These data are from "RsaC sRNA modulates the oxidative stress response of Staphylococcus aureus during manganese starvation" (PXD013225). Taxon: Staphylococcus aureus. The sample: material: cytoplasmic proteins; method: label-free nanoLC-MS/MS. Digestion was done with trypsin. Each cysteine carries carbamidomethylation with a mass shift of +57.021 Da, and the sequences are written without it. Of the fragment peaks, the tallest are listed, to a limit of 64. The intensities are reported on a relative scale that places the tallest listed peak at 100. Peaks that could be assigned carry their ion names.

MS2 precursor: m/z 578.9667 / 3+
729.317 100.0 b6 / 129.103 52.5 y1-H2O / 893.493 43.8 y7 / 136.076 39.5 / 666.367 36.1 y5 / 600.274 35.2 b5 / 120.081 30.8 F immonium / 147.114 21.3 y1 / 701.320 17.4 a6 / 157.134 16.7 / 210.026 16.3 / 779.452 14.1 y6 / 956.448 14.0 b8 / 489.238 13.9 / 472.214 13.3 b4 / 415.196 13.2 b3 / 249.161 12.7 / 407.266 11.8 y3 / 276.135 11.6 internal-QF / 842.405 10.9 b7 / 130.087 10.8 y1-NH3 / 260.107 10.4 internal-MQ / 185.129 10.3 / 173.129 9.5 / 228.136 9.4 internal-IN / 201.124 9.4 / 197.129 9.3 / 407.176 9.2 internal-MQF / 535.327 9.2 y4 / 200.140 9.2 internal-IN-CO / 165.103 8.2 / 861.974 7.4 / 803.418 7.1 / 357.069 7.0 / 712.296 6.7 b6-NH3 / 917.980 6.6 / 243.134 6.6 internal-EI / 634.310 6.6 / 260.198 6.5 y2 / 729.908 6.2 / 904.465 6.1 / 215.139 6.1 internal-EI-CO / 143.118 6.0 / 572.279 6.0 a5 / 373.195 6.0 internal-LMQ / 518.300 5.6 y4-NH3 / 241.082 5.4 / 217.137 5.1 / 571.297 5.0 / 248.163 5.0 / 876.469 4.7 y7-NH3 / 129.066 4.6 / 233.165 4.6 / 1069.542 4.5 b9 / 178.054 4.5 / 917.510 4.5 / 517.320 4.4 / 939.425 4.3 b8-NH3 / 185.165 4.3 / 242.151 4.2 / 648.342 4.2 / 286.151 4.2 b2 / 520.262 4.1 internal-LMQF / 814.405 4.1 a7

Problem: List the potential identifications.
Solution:
* REEGQEINLMQFIK 0.99

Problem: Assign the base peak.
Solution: The peak at m/z 729.317 comes from b6, that is, the first 6 residues (REEGQE), charge 1+.

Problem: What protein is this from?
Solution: ABC superfamily ATP binding cassette transporter, ABC protein (sufC, A0A0D1IDK8), residues 110 to 123 (not unique: other genes encoding it, 2).

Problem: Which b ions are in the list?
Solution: b2, b3, b4, b5, b6, b7, b8 and b9.

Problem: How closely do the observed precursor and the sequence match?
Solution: The m/z calculates to 578.9663, so the error is +0.7 ppm.